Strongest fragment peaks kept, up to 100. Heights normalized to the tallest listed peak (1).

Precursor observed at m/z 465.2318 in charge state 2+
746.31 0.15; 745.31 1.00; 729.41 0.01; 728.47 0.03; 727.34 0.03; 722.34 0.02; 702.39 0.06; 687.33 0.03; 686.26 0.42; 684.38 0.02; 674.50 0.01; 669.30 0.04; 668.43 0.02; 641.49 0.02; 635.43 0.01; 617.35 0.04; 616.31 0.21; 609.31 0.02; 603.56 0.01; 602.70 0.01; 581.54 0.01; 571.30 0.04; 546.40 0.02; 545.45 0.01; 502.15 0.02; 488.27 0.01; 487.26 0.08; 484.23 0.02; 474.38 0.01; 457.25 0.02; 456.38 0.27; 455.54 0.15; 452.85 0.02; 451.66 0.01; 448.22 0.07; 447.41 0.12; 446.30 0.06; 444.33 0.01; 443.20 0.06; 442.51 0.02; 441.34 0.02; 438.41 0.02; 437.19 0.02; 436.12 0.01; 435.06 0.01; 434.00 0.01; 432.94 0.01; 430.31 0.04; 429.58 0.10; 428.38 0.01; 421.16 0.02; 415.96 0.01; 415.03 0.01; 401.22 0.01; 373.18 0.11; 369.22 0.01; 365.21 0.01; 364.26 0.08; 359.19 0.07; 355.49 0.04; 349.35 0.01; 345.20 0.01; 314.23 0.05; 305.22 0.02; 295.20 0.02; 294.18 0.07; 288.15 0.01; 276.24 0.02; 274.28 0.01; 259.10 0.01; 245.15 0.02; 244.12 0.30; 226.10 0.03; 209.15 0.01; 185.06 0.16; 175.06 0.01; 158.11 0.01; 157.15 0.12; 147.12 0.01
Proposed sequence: ALEEQDPK
Conf.: confident
Monoisotopic mass: 928.4502 Da | Precursor error: -1.2 ppm | Explained intensity: 71% | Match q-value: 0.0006 | Precursor neutral mass: 928.449 Da
Assigned peaks:
157.15: a2
185.06: b2
226.10: y2-H2O
244.12: y2
314.23: b3
359.19: y3
373.18: y6++
429.58: y7++
443.20: b4
444.33: b4 M+1
456.38: precursor-H2O++
487.26: y4
488.27: y4 M+1
571.30: b5
616.31: y5
617.35: y5 M+1
669.30: b6-NH3
686.26: b6
687.33: b6 M+1
727.34: y6-H2O
745.31: y6
746.31: y6 M+1

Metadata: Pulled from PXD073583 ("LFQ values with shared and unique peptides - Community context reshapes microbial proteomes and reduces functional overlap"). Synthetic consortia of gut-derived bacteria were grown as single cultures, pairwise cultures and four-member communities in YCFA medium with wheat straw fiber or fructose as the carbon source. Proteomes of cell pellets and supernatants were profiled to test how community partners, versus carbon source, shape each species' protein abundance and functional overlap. The sample: medium: YCFA medium. The protease used was trypsin. Fragment ions were generated by CID. Fragment tolerance: 0.5 m/z.